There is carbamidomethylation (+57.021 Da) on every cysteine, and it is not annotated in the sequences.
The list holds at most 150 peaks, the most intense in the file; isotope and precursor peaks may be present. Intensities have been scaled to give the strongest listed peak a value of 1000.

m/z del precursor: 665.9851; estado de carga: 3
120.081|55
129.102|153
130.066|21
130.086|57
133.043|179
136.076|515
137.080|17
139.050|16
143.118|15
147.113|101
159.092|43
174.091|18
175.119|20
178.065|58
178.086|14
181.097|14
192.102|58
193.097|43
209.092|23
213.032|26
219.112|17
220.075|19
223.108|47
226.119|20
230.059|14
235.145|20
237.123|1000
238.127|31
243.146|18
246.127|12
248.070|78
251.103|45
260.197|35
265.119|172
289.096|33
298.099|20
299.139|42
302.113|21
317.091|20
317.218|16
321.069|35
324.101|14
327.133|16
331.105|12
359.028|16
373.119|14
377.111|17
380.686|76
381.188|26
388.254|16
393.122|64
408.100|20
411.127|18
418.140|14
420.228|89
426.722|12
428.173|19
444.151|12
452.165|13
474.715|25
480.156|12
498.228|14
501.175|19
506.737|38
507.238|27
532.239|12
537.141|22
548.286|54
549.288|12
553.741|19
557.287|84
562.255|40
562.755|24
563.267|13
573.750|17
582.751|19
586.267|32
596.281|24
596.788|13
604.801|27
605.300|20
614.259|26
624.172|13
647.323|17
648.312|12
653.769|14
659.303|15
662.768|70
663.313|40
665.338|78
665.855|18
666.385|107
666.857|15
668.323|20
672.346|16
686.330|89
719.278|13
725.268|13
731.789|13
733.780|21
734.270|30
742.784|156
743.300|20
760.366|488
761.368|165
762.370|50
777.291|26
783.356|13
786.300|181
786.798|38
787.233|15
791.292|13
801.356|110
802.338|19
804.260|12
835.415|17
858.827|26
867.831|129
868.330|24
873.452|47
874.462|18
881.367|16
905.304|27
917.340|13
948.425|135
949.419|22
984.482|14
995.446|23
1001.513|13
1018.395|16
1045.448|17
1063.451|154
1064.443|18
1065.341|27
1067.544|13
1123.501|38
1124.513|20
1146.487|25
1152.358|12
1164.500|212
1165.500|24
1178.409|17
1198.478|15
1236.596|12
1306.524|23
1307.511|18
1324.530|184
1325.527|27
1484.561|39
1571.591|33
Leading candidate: NKKWDYCQIPDCAGLK (99%)
Chemical formula: C87H134N24O26S2
Calculated mass: 1994.9343 Da
Bond coverage: 12 of 15
Protein match: Plasminogen (plg, A0A8C4EPU0)
Location: 561-576
Precursor neutral mass: 1994.933 Da
Residues the ladder does not order: N1-K2, K3-D5
Annotation: 129.102 = y1-H2O, 130.086 = y1-NH3, 133.043 = Imm-C(cam), 136.076 = Imm-Y, 137.080 = Imm-Y iso1, 147.113 = y1, 159.092 = Imm-W, 226.119 = b2-NH3, 243.146 = b2, 260.197 = y2, 289.096 = int CAG, 317.218 = y3, 373.119 = int PDC, 380.686 = y7^2+, 381.188 = y7^2+ iso1, 388.254 = y4, 444.151 = int PDCA, 498.228 = b7^2+, 501.175 = int PDCAG, 548.286 = y5, 549.288 = y5 iso1, 553.741 = b8-NH3^2+, 562.255 = b8^2+, 562.755 = b8^2+ iso1, 614.259 = int PDCAGL, 663.313 = y6, 672.346 = b5, 760.366 = y7, 761.368 = y7 iso1, 762.370 = y7 iso2, 835.415 = b6, 873.452 = y8, 874.462 = y8 iso1, 984.482 = y9-NH3, 995.446 = b7, 1001.513 = y9, 1123.501 = b8, 1124.513 = b8 iso1
Another precursor seems to contribute: TYYSCCTDFDEHCLK, charge 3, m/z 666.93; its peaks: 265.119 = b2, 420.228 = y3, 557.287 = y4, 686.330 = y5, 801.356 = y6, 948.425 = y7, 1063.451 = y8, 1164.500 = y9, 1324.530 = y10, 1484.561 = y11, 1571.591 = y12

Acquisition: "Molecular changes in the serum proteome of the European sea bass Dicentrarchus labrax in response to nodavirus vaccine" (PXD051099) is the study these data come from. The sample derives from Dicentrarchus labrax. Conditions of this sample: material: blood serum. Peptides were generated by digestion with trypsin. Source instrument: Orbitrap Exploris 480.